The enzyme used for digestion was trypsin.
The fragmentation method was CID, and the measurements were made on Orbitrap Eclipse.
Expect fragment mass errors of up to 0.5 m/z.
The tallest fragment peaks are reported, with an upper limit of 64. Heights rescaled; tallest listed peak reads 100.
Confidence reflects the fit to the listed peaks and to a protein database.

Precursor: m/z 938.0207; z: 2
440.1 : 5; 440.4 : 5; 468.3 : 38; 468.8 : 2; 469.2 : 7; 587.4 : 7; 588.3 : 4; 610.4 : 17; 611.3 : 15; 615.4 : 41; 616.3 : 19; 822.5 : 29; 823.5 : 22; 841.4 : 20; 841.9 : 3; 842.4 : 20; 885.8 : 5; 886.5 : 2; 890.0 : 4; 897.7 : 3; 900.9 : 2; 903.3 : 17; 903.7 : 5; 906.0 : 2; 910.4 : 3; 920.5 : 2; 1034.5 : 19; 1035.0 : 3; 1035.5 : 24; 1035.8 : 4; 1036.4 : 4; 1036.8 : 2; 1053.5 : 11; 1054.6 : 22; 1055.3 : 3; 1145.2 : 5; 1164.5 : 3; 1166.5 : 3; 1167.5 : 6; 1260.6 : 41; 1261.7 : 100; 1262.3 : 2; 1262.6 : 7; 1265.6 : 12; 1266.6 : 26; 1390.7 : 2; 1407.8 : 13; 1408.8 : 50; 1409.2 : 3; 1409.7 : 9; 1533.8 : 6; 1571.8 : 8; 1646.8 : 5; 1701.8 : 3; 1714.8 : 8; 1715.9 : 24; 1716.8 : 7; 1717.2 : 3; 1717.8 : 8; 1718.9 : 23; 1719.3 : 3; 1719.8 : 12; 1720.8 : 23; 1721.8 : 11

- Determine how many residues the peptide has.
  Length: 14 residues.

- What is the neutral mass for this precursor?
  1874.027 Da, where the mass equals 2 times (m/z − 1.00728).

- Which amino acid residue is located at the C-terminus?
  R = arginine.

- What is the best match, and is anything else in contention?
  (tmtpro)-YFPEPDLVPVAPAR
Assignment confidence: near certain
Runners-up: none

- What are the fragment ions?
  m/z 440.4: a(1)
m/z 468.3: b(1)
m/z 587.4: a(2)
m/z 610.4: y(6)
m/z 615.4: b(2)
m/z 616.3: b(2) isotope
m/z 822.5: y(8)
m/z 841.4: b(4)
m/z 910.4: a(5)
m/z 1034.5: y(10)
m/z 1035.5: b(6)-H2O
m/z 1053.5: b(6)
m/z 1166.5: b(7)
m/z 1260.6: y(12)
m/z 1265.6: b(8)
m/z 1390.7: y(13)-NH3
m/z 1407.8: y(13)

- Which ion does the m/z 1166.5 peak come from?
  m/z 1166.5 is due to b(7), that is, the first 7 residues (YFPEPDL), charge 1+.

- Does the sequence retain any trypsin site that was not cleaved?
  Missed sites: 0.

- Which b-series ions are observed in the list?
  b1, b2, b4, b6, b7 and b8.

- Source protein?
  Aspartyl/glutamyl-tRNA(Asn/Gln) amidotransferase subunit B (gatB, A0A291QGN3), residues 297 to 310.